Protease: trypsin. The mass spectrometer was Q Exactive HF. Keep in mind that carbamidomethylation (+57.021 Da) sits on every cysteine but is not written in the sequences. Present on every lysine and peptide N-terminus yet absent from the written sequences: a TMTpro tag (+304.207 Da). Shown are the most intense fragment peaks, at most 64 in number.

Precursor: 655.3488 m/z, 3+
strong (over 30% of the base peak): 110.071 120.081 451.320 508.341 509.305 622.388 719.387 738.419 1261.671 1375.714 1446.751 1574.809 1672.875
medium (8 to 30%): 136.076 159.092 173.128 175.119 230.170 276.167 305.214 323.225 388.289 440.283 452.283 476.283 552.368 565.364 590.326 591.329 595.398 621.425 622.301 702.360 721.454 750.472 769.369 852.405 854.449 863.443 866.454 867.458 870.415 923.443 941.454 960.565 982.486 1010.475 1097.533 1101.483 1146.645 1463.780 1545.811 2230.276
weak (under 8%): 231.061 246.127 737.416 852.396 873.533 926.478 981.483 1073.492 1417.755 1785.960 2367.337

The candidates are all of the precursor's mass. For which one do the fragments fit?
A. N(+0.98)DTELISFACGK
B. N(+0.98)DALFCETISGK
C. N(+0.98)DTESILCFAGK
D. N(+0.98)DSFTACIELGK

Answer: D
Matching b and y ions: 2 for A, 4 for B, 3 for C and 9 for D.

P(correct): 98%
Peak assignments:
mz,ion
120.081,imm F
305.214,intact tag
451.320,y1+
508.341,y2+
621.425,y3+
622.301,b3+
750.472,y4+
769.369,b4+
852.405,b5-H2O+
870.415,b5+
923.443,b6-H2O+
941.454,b6+
1073.492,a7+
1101.483,b7+